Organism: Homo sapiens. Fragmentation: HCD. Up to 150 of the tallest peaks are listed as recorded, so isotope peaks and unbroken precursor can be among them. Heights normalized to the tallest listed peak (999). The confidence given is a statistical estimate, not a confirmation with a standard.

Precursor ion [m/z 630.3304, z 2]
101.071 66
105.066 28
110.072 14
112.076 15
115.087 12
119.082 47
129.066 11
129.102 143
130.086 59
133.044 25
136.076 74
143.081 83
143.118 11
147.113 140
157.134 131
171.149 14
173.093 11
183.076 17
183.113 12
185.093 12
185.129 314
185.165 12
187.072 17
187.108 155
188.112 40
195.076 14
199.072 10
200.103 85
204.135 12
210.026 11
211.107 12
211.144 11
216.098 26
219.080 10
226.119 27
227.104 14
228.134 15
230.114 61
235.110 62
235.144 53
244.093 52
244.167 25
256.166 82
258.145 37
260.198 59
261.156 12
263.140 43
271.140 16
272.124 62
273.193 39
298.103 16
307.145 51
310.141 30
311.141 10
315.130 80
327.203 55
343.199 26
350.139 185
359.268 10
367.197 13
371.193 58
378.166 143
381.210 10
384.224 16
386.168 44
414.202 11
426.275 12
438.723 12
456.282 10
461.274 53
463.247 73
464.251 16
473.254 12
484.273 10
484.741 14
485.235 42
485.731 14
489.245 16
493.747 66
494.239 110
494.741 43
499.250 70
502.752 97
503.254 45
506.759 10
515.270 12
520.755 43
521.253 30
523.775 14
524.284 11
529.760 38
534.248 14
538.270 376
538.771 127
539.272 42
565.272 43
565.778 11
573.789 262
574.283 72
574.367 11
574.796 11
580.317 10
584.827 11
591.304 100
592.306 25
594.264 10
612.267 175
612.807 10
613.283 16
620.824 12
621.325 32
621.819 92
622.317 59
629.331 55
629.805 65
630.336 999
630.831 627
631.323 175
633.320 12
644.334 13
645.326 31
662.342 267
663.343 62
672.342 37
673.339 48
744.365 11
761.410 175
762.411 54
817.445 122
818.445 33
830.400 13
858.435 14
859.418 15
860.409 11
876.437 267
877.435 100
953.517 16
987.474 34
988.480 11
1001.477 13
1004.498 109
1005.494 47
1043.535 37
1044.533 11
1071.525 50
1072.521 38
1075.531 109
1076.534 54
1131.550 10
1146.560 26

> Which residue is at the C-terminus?
Residue: lysine (K).

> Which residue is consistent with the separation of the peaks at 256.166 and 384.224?
They sit 128.058 apart, and that matches glutamine (Q) (residue mass 128.059).

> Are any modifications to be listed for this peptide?
Yes. Modification entry: carbamidomethylation on C10.

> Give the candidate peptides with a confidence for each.
LAAQDVAQRC[+57.0215]K
Probability: 99%

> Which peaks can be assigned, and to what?
101.07 immonium Q, 115.09 internal-AA-CO, 129.10 y1-H2O, 130.09 y1-NH3, 133.04 immonium C(cam), 143.08 internal-AA, 147.11 y1, 157.13 a2, 185.13 b2, 200.10 internal-AQ, 216.10 internal-QD-CO, 244.09 internal-QD, 256.17 b3, 271.14 internal-AAQ, 307.15 y2, 315.13 internal-AQD, 367.20 b4-NH3, 381.21 y6^2, 384.22 b4, 386.17 internal-AAQD, 414.20 internal-AQDV, 438.72 y7^2, 463.25 y3, 464.25 y3 isotope, 493.75 y8-H2O^2, 494.24 y8-NH3^2, 494.74 y8-NH3^2 isotope, 499.25 b5, 502.75 y8^2, 503.25 y8^2 isotope, 529.76 y9-NH3^2, 538.27 y9^2, 538.77 y9^2 isotope, 539.27 y9^2 2nd isotope, 565.27 y10-NH3^2, 565.78 y10-NH3^2 isotope, 573.79 y10^2, 574.28 y4-NH3, 591.30 y4, 592.31 y4 isotope, 621.33 precursor-H2O^2, 621.82 precursor-NH3^2, 622.32 precursor-NH3^2 isotope, 662.34 y5, 663.34 y5 isotope, 761.41 y6, 762.41 y6 isotope, 859.42 y7-NH3, 876.44 y7, 877.44 y7 isotope, 953.52 b9, 987.47 y8-NH3, 988.48 y8-NH3 isotope, 1004.50 y8, 1005.49 y8 isotope, 1075.53 y9, 1076.53 y9 isotope, 1146.56 y10

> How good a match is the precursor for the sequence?
Against the calculated m/z of 630.3299, the error is +0.8 ppm.

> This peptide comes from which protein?
Small ribosomal subunit protein uS11 (RPS14, P62263), residues 76 to 86.

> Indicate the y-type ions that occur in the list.
y1, y2, y3, y4, y5, y6, y7, y8, y9 and y10.

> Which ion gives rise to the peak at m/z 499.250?
The signal at m/z 499.250 is annotated b5: the first 5 residues (LAAQD), charge 1+.